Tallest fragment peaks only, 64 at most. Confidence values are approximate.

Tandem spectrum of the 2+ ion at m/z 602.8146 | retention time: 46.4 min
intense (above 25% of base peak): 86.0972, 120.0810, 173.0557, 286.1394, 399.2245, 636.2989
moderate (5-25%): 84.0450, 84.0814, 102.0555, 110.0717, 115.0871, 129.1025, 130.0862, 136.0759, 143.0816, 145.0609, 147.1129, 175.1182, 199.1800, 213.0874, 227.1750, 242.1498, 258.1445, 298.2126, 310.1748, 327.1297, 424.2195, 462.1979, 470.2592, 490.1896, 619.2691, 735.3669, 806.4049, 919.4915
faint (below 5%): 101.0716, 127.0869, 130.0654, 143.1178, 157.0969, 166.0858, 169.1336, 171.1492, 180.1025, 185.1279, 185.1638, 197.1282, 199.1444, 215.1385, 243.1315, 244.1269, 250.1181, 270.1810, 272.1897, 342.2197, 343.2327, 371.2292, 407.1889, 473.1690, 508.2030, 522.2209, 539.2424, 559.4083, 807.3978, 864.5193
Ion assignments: 147.1129: y1, 310.1748: y2, 424.2195: y3, 539.2424: y4, 636.2989: y5, 735.3669: y6, 806.4049: y7, 919.4915: y8, 173.0557: b1, 286.1394: b2, 399.2245: b3, 470.2592: b4, 129.1025: y1-H2O, 130.0862: y1-NH3, 407.1889: y3-NH3, 522.2209: y4-NH3, 619.2691: y5-NH3, 145.0609: a1, 258.1445: a2, 371.2292: a3, 169.1336: internal VP-CO, 185.1279: internal LA, 197.1282: internal VP, 199.1800: internal LL-CO, 213.0874: internal PD, 227.1750: internal LL, 298.2126: internal LLA, 327.1297: internal PDN, 490.1896: internal PDNY, 84.0450: immonium E-H2O, 84.0814: immonium K-NH3, 86.0972: immonium L/I, 102.0555: immonium E, 136.0759: immonium Y
Putative peptide: (carb)-ELLAVPDNYK
Conf.: high
PTMs: carbamylation on the N-terminus
Formula: C54H85N13O18
Calculated mass: 1203.6136 Da
Precursor error: +0.9 ppm
Backbone bonds with an ion: 9 of 9
Protein match: Phosphoserine aminotransferase (PSAT1, Q9Y617)
Species: Homo sapiens

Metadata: Organism of origin: Homo sapiens. Recorded for this sample: material: lung tissue; clinical group: lung squamous cell carcinoma tumor; method: label-free LC-MS/MS, Q Exactive, basic reversed-phase fractionation; fraction: bRPLC fraction 10. Digestion of the proteins employed trypsin. For these spectra the fragmentation method was HCD.